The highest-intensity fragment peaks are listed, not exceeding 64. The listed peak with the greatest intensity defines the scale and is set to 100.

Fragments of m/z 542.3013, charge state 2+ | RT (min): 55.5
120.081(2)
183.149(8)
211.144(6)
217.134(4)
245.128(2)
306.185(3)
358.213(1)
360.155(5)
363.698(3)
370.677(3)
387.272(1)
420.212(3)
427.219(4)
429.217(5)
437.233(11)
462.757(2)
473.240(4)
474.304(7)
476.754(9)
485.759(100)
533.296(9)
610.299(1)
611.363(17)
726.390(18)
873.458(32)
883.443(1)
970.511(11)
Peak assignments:
387.27	y3 +RVI
474.30	y4 +S
611.36	y5 +H
306.19	y5²⁺
726.39	y6 +D
363.70	y6²⁺
873.46	y7 +F
437.23	y7²⁺
970.51	y8 +P
485.76	y8²⁺
211.14	b2 +LP
358.21	b3 +F
473.24	b4 +D
610.30	b5 +H
427.22	b7²⁺ +SR
476.75	b8²⁺ +V
183.15	a2
533.30	p-H2O²⁺
217.13	internal PF-CO
245.13	internal PF
360.16	internal PFD
120.08	imm(F)
Candidate sequences: {"LPFDHSRVI": "99%"}
Mods: none | Chemical formula: C50H78N14O13 | Calculated monoisotopic mass: 1082.5873 Da | Precursor mass error: +0.7 ppm | Bonds covered: 8 of 8 | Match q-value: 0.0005 | Source protein: Tyrosine-protein phosphatase non-receptor type 6 (PTPN6, P29350) | Protein's organism: Homo sapiens | Precursor neutral mass: 1082.588 Da | Order not fixed by the main ion series: none

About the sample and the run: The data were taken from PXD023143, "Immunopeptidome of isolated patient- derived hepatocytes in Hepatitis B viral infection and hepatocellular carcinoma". Species: Homo sapiens. Sample conditions: extract: HLA-I bound peptides (immunoprecipitation). These are peptides measured without any protease digest. Measured on Orbitrap Fusion Lumos (HCD).